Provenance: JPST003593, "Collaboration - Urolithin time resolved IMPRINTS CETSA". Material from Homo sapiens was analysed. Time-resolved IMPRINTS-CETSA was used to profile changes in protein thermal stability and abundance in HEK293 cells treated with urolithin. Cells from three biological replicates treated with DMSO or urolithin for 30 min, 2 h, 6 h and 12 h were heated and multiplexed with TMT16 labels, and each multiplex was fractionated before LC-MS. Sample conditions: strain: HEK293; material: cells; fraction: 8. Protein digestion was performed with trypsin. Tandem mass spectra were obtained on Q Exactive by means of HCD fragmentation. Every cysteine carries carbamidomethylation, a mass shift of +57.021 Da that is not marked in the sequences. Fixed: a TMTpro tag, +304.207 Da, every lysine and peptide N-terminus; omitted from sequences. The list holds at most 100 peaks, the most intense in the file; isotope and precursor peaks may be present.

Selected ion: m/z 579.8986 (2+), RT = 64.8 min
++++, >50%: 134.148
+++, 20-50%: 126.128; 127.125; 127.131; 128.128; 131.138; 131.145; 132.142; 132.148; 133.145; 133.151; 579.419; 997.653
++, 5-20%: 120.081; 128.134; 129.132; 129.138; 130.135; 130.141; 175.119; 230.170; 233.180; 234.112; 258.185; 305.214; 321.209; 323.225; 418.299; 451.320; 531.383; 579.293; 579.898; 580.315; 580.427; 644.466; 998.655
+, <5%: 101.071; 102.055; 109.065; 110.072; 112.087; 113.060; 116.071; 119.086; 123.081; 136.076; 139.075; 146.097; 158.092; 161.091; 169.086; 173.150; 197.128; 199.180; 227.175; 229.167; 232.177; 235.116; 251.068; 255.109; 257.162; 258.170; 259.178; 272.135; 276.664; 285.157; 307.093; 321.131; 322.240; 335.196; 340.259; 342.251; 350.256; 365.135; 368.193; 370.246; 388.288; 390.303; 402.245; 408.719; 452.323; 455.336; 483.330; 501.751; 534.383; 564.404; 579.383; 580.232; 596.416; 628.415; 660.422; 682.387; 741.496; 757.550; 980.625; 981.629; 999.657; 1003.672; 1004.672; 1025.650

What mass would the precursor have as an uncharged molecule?
The calculation (m/z − 1.00728) × 2 returns 1157.783 Da.

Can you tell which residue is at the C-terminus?
Arginine, i.e. R.

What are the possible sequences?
{"ILLLLNR": "highly likely", "LLLLLNR": "less likely"}

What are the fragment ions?
* 112.087 = imm(R-NH3)
* 126.128 = tag reporter
* 127.125 = tag reporter
* 127.131 = tag reporter
* 128.128 = tag reporter
* 128.134 = tag reporter
* 129.132 = tag reporter
* 129.138 = tag reporter
* 130.135 = tag reporter
* 130.141 = tag reporter
* 131.138 = tag reporter
* 131.145 = tag reporter
* 132.142 = tag reporter
* 132.148 = tag reporter
* 133.145 = tag reporter
* 133.151 = tag reporter
* 134.148 = tag reporter
* 158.092 = y1-NH3
* 175.119 = y1
* 258.170 = y4(2+)
* 272.135 = y2-NH3
* 305.214 = cleaved tag
* 390.303 = a1
* 402.245 = y3
* 418.299 = b1
* 531.383 = b2
* 579.898 = prec(2+)
* 628.415 = y5
* 644.466 = b3
* 741.496 = y6
* 757.550 = b4

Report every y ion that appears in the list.
y1, y3, y4, y5 and y6.

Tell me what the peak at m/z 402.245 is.
At m/z 402.245 the ion is y3, which denotes the last 3 residues (LNR), charge 1+.

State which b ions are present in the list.
b1, b2, b3 and b4.

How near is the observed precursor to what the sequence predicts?
Theory gives m/z 579.8983; the error is then +0.5 ppm.